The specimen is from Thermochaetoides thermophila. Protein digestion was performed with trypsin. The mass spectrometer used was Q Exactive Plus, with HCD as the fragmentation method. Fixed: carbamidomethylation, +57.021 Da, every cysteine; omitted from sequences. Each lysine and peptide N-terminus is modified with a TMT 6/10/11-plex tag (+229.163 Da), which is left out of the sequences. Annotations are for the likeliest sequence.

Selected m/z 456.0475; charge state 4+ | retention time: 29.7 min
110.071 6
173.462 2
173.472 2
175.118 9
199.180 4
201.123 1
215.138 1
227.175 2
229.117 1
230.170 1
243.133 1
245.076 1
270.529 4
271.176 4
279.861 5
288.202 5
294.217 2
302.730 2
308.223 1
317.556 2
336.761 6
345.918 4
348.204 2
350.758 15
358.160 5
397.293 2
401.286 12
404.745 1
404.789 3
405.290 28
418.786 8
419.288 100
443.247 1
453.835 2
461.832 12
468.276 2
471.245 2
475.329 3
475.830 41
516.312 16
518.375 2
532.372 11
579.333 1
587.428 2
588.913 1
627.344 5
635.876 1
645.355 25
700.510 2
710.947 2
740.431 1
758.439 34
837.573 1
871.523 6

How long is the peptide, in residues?
11 amino acid residues.

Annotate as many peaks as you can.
{"110.071": "H immonium", "175.118": "y(1)", "199.180": "int(LI-CO)", "201.123": "int(DI-CO)", "215.138": "int(LE-CO)", "227.175": "int(LI)", "229.117": "int(DI)", "230.170": "whole tag", "243.133": "int(LE)", "245.076": "int(ED)", "271.176": "y(2)-NH3", "279.861": "b(3) 3+", "288.202": "y(2)", "294.217": "b(1) 2+", "317.556": "b(4) 3+", "350.758": "b(2) 2+", "358.160": "int(LED)", "401.286": "y(3)", "419.288": "b(3) 2+", "471.245": "int(ILED)", "475.830": "b(4) 2+", "516.312": "y(4)", "532.372": "b(5) 2+", "587.428": "b(1)", "588.913": "b(6) 2+", "627.344": "y(5)-H2O", "645.355": "y(5)", "700.510": "b(2)", "710.947": "b(8) 2+", "740.431": "y(6)-H2O", "758.439": "y(6)", "837.573": "b(3)", "871.523": "y(7)"}

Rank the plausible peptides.
KLHLILEDIIR, 99%

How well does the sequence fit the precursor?
Compared with the calculated m/z (456.0486), the error amounts to -2.4 ppm.

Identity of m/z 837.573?
mz=837.573; ion=b(3); description=the first 3 residues (KLH), charge 1+

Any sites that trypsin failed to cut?
1, after K1.

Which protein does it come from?
Phosphatase 2C-like protein (CTHT_0026620, G0S6L3, Chaetomium thermophilum), residues 202 to 212.